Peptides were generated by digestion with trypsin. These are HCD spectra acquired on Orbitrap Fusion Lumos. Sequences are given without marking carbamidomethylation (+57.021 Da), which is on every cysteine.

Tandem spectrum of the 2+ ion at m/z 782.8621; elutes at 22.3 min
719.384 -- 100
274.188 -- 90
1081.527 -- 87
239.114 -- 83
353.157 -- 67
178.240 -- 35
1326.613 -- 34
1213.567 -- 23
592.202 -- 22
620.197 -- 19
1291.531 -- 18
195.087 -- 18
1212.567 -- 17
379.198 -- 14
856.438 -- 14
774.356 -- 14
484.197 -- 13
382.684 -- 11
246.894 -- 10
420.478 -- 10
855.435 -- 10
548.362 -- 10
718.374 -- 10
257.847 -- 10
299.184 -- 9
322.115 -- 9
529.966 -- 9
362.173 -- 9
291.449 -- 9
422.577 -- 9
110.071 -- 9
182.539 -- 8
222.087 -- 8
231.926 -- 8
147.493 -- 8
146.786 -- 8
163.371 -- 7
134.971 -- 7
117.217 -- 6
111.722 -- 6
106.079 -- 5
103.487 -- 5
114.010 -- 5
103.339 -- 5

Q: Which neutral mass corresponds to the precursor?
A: Neutral mass = 2 × (m/z − 1.00728) = 1563.710 Da.

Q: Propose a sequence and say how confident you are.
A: THNMPEHSIEDVR
Estimated probability: 99%

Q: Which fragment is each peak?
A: 110.071 imm H | 239.114 b2+ | 274.188 y2+ | 353.157 b3+ | 484.197 b4+ | 718.374 y6+ | 774.356 parent-NH3++ | 855.435 y7+ | 1081.527 y9+ | 1212.567 y10+ | 1213.567 y10+ M+1 | 1291.531 b11+ | 1326.613 y11+

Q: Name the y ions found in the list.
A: y2, y6, y7, y9, y10 and y11.

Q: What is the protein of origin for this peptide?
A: phosphoglycolate phosphatase (D2S45_09600, A0A424Z5H9), residues 32 to 44; the same sequence is also encoded elsewhere (other genes: 8).

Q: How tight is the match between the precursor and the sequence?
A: theoretical_mz=782.8623; error=-0.2 ppm.

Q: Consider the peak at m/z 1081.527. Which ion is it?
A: The annotation at m/z 1081.527 is y9+, which stands for the last 9 residues (PEHSIEDVR), charge 1+.